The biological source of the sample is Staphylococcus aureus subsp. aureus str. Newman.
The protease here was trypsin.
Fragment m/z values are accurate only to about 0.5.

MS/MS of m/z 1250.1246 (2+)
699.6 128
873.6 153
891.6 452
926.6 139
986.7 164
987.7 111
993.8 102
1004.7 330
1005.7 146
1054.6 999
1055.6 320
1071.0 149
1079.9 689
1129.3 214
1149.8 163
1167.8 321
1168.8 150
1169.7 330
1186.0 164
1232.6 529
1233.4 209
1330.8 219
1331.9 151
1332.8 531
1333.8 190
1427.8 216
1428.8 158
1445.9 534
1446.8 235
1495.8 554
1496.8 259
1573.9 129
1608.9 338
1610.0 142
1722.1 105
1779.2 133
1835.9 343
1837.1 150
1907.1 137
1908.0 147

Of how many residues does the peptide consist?
The peptide is 23 residues long.

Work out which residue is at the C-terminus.
Lysine (K)

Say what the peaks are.
699.6 y6
926.6 y8 +NL
1054.6 y10 +GA
1169.7 y11 +D
1332.8 y12 +Y
1495.8 y13 +Y
1608.9 y14 +L
1722.1 y15 +L
1779.2 y16 +G
1835.9 y17 +G
1907.1 y18 +A
1079.9 y20++ +HN
1129.3 y21++ +V
1186.0 y22++ +I
891.6 b9
1004.7 b10 +L
1167.8 b11 +Y
1330.8 b12 +Y
1445.9 b13 +D
1573.9 b15 +GA
993.8 b19++
873.6 b9-H2O
986.7 b10-H2O
1149.8 b11-H2O
1427.8 b13-H2O
1005.7 b10 M+1
1055.6 y10 M+1
1168.8 b11 M+1
1331.9 b12 M+1
1333.8 y12 M+1
1446.8 b13 M+1
1496.8 y13 M+1
1610.0 y14 M+1
1837.1 y17 M+1
1908.0 y18 M+1

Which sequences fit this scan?
EIVHNAGGLLYYDGANLNAIMDK[+8.0142]
Chance of being right: 0.99

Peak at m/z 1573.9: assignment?
mz=1573.9; ion=b15; description=the first 15 residues (EIVHNAGGLLYYDGA), charge 1+

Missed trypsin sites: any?
None present.

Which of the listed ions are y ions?
y6, y8, y10, y11, y12, y13, y14, y15, y16, y17, y18, y20, y21 and y22.

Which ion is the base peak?
mz=1054.6; ion=y10; description=the last 10 residues (GANLNAIMDK), charge 1+